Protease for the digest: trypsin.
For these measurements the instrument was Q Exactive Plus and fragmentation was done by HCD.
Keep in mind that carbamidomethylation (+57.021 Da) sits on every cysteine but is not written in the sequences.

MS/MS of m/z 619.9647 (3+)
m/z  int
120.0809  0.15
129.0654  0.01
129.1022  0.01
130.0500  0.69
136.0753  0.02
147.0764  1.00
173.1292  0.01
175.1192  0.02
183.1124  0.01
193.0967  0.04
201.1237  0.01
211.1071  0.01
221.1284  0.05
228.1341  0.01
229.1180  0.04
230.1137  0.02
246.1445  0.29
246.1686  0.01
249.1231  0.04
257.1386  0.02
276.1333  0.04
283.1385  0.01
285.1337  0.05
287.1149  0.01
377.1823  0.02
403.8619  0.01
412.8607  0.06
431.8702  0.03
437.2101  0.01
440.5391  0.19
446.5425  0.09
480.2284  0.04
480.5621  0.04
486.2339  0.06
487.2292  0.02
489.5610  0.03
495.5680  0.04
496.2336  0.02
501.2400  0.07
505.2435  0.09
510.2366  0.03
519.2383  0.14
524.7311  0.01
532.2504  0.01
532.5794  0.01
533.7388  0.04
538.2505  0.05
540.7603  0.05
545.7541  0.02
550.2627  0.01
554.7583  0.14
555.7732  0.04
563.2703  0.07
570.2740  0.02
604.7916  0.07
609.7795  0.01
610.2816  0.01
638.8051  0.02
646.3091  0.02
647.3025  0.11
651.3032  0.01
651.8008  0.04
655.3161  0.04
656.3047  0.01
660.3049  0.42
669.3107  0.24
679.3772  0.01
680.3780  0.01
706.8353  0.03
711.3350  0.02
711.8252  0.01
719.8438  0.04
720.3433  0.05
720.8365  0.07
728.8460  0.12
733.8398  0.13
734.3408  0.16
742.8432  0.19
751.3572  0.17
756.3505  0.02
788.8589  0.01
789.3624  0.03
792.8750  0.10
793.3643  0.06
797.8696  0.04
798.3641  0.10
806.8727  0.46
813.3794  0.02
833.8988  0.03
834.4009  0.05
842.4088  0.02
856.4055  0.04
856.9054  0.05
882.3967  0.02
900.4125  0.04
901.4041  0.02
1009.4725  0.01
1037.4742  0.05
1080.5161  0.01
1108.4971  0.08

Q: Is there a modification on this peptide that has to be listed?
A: Nope.

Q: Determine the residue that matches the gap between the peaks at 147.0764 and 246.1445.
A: The peaks are 99.0681 apart, matching valine (V) with residue mass 99.0684.

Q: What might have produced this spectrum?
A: HFREWGSHAQTFQVQ
Estimated confidence: secure, 99%

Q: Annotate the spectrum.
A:
m/z 147.0764: y1
m/z 246.1445: y2
m/z 285.1337: b2
m/z 570.2740: b4
m/z 756.3505: b5
m/z 813.3794: b6
m/z 900.4125: b7
m/z 1037.4742: b8
m/z 519.2383: b8++
m/z 1108.4971: b9
m/z 554.7583: b9++
m/z 669.3107: b11++
m/z 742.8432: b12++
m/z 806.8727: b13++
m/z 856.4055: b14++
m/z 129.0654: y1-H2O
m/z 130.0500: y1-NH3
m/z 228.1341: y2-H2O
m/z 229.1180: y2-NH3
m/z 882.3967: b7-H2O
m/z 510.2366: b8-H2O++
m/z 545.7541: b9-H2O++
m/z 609.7795: b10-H2O++
m/z 660.3049: b11-H2O++
m/z 733.8398: b12-H2O++
m/z 797.8696: b13-H2O++
m/z 798.3641: b13-NH3++
m/z 257.1386: a2
m/z 1009.4725: a8
m/z 1080.5161: a9
m/z 221.1284: internal-TF-CO
m/z 230.1137: internal-QT
m/z 249.1231: internal-TF
m/z 276.1333: internal-FQ
m/z 377.1823: internal-QTF
m/z 505.2435: internal-QTFQ
m/z 120.0809: Imm-F
m/z 610.2816: b10-H2O++ iso1
m/z 734.3408: b12-H2O++ iso1
m/z 856.9054: b14++ iso1

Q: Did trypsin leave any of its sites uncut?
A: 1 in total, after R3.

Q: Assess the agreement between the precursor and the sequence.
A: The calculated m/z equals 619.9642; accordingly, the error equals +0.9 ppm.